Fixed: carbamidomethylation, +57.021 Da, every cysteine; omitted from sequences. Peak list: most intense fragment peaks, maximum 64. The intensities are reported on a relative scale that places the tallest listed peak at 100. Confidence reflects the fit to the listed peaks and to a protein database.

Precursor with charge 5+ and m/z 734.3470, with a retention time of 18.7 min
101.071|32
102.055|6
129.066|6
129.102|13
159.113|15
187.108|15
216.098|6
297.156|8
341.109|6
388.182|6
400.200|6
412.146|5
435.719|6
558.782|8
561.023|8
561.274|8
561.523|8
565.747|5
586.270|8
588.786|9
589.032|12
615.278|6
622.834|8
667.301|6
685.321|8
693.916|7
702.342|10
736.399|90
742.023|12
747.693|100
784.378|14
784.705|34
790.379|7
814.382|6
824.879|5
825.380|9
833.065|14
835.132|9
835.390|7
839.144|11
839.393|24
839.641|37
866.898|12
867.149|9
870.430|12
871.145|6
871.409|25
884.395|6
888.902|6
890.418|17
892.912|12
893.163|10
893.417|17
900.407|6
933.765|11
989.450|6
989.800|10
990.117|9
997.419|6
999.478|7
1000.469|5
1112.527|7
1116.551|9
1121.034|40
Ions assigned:
- 1116.551: y10+
- 558.782: y10++
- 622.834: y11++ +K
- 1121.034: y20++
- 747.693: y20+++
- 790.379: y21+++ +Q
- 833.065: y23+++ +GA
- 871.409: y24+++ +D
- 890.418: y25+++ +G
- 989.450: y28+++ +PAE
- 187.108: b2+ +VS
- 702.342: b7+
- 400.200: b8++ +P
- 870.430: b9+ +A
- 435.719: b9++
- 999.478: b10+ +E
- 586.270: b12++ +GD
- 129.102: y1-H2O+
- 1112.527: y20-NH3++
- 297.156: b3-H2O+
- 685.321: b7-NH3+
- 159.113: a2+
- 388.182: GSKD internal
- 101.071: imm. Q
- 102.055: imm. E
Suggested sequence: VSQGSKDPAEGDGAQPEETPRDGDKPEETQGKAEK (prob. 90%)
Molecular formula: C149H239N45O63 | Bond coverage: 11 of 34 | Precursor neutral mass: 3666.699 Da | Residues the ladder does not order: V1-S2, Q3-D7, G13-A14, P16-D24, P26-K35

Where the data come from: Sample organism: Homo sapiens. Experimental condition: extract: whole proteome; method: triplex SILAC (light/medium/heavy), basic reversed-phase fractionation, Q Exactive; silac mix: light DMSO, medium lenalidomide 1 uM, heavy lenalidomide 10 uM; fraction: 03. The proteins had been digested by trypsin. Tandem mass spectra were obtained by HCD.